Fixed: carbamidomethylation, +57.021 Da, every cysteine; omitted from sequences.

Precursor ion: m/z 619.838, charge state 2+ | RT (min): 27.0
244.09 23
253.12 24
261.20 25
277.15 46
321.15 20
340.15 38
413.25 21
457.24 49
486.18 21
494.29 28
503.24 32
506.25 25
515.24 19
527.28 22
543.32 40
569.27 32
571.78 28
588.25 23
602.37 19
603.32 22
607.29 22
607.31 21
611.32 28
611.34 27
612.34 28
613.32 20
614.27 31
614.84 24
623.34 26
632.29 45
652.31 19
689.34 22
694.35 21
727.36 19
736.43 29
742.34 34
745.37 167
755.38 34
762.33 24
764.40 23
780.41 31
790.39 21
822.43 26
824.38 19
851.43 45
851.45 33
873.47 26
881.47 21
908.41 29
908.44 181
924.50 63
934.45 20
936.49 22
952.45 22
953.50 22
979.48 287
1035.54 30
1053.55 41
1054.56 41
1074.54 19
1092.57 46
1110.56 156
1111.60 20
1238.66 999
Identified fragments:
494.29 y4
736.43 y6
851.45 y7
1053.55 y9
527.28 y9(2+)
1110.56 y10
503.24 b5
632.29 b6
745.37 b7
908.44 b8
979.48 b9
1092.57 b10
1035.54 y9-18
614.27 b6-18
727.36 b7-18
1074.54 b10-18
611.32 prec-17(2+)
1238.66 prec
1054.56 y9+i
Proposed peptide: KGTTDELYAIK
Probability: 99%
Modifications: none | Chemical formula: C55H91N13O19 | Theoretical neutral mass: 1237.6554 Da | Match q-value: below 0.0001 | Order taken from the database: none

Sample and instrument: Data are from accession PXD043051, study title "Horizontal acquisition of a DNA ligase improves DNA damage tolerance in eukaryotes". The biological material was derived from Adineta vaga. Sample details: material: whole animal soluble protein extract. The enzyme used for digestion was trypsin. Mass spectrometer: timsTOF Pro.